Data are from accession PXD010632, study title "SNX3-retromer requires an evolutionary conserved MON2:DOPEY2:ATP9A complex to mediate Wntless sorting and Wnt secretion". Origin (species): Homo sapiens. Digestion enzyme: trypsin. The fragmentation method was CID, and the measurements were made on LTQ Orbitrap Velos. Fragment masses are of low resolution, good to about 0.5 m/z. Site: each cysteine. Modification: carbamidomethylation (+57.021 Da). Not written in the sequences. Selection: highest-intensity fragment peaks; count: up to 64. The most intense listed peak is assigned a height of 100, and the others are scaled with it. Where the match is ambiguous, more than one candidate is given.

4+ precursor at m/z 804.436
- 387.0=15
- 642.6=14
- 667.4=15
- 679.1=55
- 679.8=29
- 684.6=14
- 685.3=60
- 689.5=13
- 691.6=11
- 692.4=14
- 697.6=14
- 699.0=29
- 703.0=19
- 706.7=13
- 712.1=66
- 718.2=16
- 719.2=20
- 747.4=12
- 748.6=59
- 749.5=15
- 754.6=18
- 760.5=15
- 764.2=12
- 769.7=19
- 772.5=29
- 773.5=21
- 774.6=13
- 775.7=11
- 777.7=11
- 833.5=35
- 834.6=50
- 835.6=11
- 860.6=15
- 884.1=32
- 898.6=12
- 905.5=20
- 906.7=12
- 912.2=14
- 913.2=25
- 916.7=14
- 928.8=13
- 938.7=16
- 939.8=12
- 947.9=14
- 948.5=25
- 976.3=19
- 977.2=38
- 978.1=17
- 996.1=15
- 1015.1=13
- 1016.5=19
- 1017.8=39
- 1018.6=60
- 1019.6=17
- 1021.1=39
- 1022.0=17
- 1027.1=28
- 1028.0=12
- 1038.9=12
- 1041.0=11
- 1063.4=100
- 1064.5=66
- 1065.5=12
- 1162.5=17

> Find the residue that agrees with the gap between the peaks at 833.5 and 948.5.
The gap equals 115.0 and corresponds to aspartate (D), which has a residue mass of 115.0.

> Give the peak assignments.
642.6: b11++
685.3: b19+++
699.0: b12++
748.6: b13++
833.5: y7
834.6: b15++
860.6: y16++
884.1: b16++
905.5: b8
906.7: b8 isotope
948.5: y8
1027.1: b19++ or y28+++
1063.4: y9
1064.5: y9 isotope
1162.5: y10

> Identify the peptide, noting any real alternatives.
{"K[+8.0142]NIILEEGK[+8.0142]EILVGDVGQTVDDPYATFVK[+8.0142]": "very strong"}